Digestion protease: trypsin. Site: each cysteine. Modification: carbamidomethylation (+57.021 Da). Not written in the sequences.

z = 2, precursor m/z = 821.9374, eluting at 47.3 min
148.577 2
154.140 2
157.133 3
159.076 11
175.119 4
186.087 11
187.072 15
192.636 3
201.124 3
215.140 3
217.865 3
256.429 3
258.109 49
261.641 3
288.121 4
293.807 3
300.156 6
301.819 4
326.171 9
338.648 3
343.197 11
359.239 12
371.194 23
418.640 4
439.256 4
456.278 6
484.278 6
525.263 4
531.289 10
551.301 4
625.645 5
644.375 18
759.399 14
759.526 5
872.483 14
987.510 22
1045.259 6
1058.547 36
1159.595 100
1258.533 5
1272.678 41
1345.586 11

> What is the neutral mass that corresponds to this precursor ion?
1641.860 Da, which is the difference m/z − 1.00728 multiplied by 2.

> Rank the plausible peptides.
GEALITADLDLGDIAR, 0.99

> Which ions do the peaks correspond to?
a2 159.076; y1 175.119; b2 187.072; internal-IT 215.140; b3 258.109; internal-TAD 288.121; internal-ADL 300.156; a4 343.197; y3 359.239; b4 371.194; a5 456.278; b5 484.278; y5 531.289; y6 644.375; y7 759.399; y8 872.483; y9 987.510; y10 1058.547; y11 1159.595; y12 1272.678

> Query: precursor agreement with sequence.
The calculated m/z comes out at 821.9360, for an error of +1.8 ppm.